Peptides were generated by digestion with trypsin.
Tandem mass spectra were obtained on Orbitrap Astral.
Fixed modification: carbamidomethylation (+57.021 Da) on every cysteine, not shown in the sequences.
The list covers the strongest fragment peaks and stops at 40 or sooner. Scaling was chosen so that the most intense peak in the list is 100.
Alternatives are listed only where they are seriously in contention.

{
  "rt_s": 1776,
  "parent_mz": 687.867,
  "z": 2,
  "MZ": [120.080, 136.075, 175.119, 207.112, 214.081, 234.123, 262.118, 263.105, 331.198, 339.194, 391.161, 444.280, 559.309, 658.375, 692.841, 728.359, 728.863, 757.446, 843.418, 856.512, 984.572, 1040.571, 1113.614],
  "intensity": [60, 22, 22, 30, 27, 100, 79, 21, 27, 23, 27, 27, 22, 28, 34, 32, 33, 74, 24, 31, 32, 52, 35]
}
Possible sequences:
  NFEQVVVDLSPK - near certain
Elemental formula: C62H99N15O20
Theoretical neutral mass: 1373.7191 Da
Bonds covered: 8 of 11
Observed mass: 1373.719 Da
Order not fixed by the main ion series: N1-F2, S10-K12
Identified fragments: y3 331.20, y4 444.28, y5 559.31, y6 658.38, y7 757.45, y8 856.51, y9 984.57, y10 1113.61, b2 262.12, b3 391.16, a2 234.12, imm. F 120.08